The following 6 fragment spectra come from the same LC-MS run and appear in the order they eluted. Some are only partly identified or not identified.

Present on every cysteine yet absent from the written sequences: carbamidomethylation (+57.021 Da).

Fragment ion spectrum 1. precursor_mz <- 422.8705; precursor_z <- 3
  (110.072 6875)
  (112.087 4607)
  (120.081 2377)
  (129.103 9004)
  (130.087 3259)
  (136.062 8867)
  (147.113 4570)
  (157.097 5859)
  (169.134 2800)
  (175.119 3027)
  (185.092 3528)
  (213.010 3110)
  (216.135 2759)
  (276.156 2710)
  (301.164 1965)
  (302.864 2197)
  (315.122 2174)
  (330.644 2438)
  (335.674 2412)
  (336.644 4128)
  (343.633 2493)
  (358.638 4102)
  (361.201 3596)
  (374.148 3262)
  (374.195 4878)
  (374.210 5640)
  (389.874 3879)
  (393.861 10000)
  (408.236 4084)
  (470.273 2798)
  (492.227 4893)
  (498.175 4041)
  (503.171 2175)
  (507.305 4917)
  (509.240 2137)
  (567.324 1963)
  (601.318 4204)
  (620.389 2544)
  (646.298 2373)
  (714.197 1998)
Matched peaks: 147.113 -> y1, 276.156 -> y2, 601.318 -> y5, 301.164 -> y5^2, 492.227 -> y8^2, 393.861 -> y10^3, 185.092 -> b2, 129.103 -> y1-H2O, 130.087 -> y1-NH3, 335.674 -> y6-H3PO4^2, 157.097 -> a2
Candidate: SPVSKS(+79.97)PVEEK
ID confidence: 0.95
Cleavages seen: 6 of 10
Source protein: Neurofilament medium polypeptide (NEFM, P07197)
Protein's organism: Homo sapiens
Residues the ladder does not order: S4-S6, P7-E9

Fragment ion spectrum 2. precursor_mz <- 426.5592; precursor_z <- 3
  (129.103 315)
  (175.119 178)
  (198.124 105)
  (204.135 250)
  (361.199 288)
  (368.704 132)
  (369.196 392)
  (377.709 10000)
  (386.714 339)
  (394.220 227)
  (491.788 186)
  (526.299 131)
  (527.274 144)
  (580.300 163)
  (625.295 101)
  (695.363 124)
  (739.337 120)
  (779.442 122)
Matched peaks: 204.135 -> y2, 491.788 -> y9^2, 129.103 -> y1-H2O, 526.299 -> y10-H3PO4^2, 198.124 -> b2-H3PO4
Candidate: KS(+79.97)PSRPILDGK
ID confidence: 0.90
Cleavages seen: 2 of 10
Source protein: Oligophrenin-1 (OPHN1, O60890)
Protein's organism: Homo sapiens
Residues the ladder does not order: K1-S2, P3-D9, G10-K11

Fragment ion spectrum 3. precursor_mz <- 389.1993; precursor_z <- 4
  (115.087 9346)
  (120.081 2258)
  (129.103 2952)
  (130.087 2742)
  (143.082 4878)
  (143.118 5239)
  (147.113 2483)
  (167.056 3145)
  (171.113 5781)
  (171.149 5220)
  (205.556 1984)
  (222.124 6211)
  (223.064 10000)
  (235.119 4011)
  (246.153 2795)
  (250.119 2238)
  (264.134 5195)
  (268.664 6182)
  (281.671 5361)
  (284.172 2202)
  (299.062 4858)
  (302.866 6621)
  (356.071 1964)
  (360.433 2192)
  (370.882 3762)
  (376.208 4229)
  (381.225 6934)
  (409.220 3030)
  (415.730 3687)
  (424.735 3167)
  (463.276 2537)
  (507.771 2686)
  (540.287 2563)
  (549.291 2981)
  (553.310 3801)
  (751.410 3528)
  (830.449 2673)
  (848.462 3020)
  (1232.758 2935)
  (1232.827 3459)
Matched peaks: 147.113 -> y1, 284.172 -> y2, 381.225 -> y3, 553.310 -> y5, 751.410 -> y7, 376.208 -> y7^2, 848.462 -> y8, 424.735 -> y8^2, 143.082 -> b2, 129.103 -> y1-H2O, 130.087 -> y1-NH3, 830.449 -> y8-H2O, 415.730 -> y8-H2O^2, 507.771 -> y10-H3PO4^2, 115.087 -> a2
Candidate: AAVVTS(+79.97)PPPTTAPHK
ID confidence: 0.95
Cleavages seen: 7 of 14
Source protein: Alpha-adducin (ADD1, P35611)
Protein's organism: Homo sapiens
Residues the ladder does not order: V3-P7, P9-T10, T11-A12

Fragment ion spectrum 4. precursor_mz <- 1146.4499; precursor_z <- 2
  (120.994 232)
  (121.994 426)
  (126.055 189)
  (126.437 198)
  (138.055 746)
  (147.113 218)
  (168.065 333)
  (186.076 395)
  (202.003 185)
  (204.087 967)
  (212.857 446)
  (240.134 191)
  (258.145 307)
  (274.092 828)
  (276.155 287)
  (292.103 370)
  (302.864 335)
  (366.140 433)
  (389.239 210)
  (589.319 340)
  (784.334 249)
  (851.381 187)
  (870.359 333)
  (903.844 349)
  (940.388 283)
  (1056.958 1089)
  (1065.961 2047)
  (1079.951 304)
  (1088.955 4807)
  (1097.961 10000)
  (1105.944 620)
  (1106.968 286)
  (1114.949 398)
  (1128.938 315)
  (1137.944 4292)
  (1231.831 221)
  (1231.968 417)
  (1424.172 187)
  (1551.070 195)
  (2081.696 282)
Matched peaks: 147.113 -> y1, 276.155 -> y2, 389.239 -> y3, 589.319 -> y5, 851.381 -> y7, 258.145 -> y2-H2O
Candidate: ES(+79.97)VASGDDRAEEDM(+15.99)DEAIEK
ID confidence: 0.55
Could also be: ESVAS(+79.97)GDDRAEEDM(+15.99)DEAIEK, 0.30
Source protein: Microtubule-associated protein 1B (MAP1B, P46821)
Protein's organism: Homo sapiens

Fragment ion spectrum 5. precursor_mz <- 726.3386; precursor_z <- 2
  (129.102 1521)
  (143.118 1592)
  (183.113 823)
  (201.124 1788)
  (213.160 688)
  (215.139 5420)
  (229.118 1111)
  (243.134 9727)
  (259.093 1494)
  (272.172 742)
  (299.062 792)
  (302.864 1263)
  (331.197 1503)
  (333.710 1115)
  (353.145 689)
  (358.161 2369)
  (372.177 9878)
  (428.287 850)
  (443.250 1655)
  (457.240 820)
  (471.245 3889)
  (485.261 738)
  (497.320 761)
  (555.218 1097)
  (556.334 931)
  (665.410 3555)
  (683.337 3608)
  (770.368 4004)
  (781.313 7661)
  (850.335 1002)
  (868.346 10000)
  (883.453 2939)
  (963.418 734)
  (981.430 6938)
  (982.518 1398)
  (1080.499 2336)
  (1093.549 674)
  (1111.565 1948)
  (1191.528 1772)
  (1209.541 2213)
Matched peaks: 331.197 -> y3, 555.218 -> y5, 781.313 -> y7, 868.346 -> y8, 981.430 -> y9, 1080.499 -> y10, 1209.541 -> y11, 243.134 -> b2, 372.177 -> b3, 471.245 -> b4, 129.102 -> y1-H2O, 457.240 -> y5-H3PO4, 683.337 -> y7-H3PO4, 770.368 -> y8-H3PO4, 850.335 -> y8-H2O, 883.453 -> y9-H3PO4, 963.418 -> y9-H2O, 982.518 -> y10-H3PO4, 1111.565 -> y11-H3PO4, 1191.528 -> y11-H2O, 215.139 -> a2, 443.250 -> a4, 183.113 -> int. LS-H2O, 201.124 -> int. LS, 213.160 -> int. VL, 229.118 -> int. EV, 259.093 -> int. EE, 358.161 -> int. EEV
Candidate: IEEVLSPEGS(+79.97)PSK
ID confidence: 0.95
Cleavages seen: 7 of 12
Source protein: Gamma-adducin (ADD3, Q9UEY8)
Protein's organism: Homo sapiens
Residues the ladder does not order: I1-E2, P7-E8, G9-S10, P11-K13

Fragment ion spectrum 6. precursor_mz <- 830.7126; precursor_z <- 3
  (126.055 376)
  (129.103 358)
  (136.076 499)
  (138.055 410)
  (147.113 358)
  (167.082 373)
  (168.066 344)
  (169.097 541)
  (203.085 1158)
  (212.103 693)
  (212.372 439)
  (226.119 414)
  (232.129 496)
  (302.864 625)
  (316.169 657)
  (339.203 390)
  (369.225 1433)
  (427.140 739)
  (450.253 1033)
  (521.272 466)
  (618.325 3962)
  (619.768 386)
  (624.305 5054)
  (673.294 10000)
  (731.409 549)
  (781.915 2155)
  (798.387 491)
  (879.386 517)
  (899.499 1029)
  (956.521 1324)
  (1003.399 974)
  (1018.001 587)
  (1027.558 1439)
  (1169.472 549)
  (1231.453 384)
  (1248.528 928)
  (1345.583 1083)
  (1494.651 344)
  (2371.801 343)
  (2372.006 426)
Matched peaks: 147.113 -> y1, 521.272 -> y4, 618.325 -> y5, 731.409 -> y6, 899.499 -> y8, 450.253 -> y8^2, 956.521 -> y9, 1027.558 -> y10, 1003.399 -> b9, 129.103 -> y1-H2O, 212.103 -> b3-H2O, 1169.472 -> b11-H3PO4, 226.119 -> int. AGP, 339.203 -> int. GPAL, 136.076 -> imm. Y
Candidate: GTAEDEERDPS(+79.97)PVAGPALPPNYK
ID confidence: 0.90
Cleavages seen: 8 of 22
Source protein: GPALPP motifs-containing protein 1 (GPALPP1, Q8IXQ4)
Protein's organism: Homo sapiens
Residues the ladder does not order: G1-D9, P10-V13, P16-A17, P20-Y22

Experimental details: The sample was sourced from Homo sapiens. The sample: material: brain tissue, entorhinal cortex; clinical group: Alzheimer's disease (Braak stage III-IV); extract: Fe(III)-IMAC phosphopeptide enrichment. Digested with trypsin. Acquired on Q Exactive HF with HCD.